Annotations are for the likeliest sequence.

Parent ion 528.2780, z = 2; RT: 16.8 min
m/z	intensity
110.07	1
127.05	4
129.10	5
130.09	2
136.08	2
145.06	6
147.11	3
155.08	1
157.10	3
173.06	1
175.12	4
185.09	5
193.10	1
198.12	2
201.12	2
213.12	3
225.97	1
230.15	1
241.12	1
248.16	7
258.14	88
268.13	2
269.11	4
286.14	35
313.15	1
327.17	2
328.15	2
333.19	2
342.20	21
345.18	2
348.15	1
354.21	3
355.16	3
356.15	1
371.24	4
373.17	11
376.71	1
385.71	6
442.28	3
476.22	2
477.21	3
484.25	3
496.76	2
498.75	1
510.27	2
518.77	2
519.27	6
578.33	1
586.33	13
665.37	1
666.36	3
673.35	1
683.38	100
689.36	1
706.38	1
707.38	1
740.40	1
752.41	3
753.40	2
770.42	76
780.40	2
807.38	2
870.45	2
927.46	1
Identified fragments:
- a1, 145.06
- int PG, 155.08
- int SP-CO, 157.10
- b1, 173.06
- y1, 175.12
- int SP, 185.09
- int LS, 201.12
- a2, 258.14
- b2-H2O, 268.13
- b2, 286.14
- int PGSA, 313.15
- y7-H2O^2+, 333.19
- y7^2+, 342.20
- a3, 345.18
- y3-NH3, 354.21
- b3-H2O, 355.16
- y3, 371.24
- b3, 373.17
- y8-H2O^2+, 376.71
- y8^2+, 385.71
- y4, 442.28
- y6, 586.33
- y7-H2O, 665.37
- y7-NH3, 666.36
- y7, 683.38
- y8-H2O, 752.41
- y8-NH3, 753.40
- y8, 770.42
Potential peptides:
1. (cam)-DLSPGSAPVR (60%)
2. D(cam)LSPGSAPVR (25%)
3. another sequence or form (15%)
Protein match: Alpha-type globin isoform 2 (SMAX5B_020868, A0A2U9CRB9); Position in protein: 50-59; Taxon: Scophthalmus maximus

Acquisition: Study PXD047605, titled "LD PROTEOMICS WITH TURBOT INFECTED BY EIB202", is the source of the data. Organism: Scophthalmus maximus. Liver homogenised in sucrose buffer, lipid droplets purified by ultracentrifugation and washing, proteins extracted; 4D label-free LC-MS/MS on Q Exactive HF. Experimental condition: material: liver lipid droplets; time: 48 hours post-injection; treatment: PBS injection (control). Enzymatic digestion was performed using trypsin. The measurements used Q Exactive HF as the mass spectrometer and HCD for fragmentation.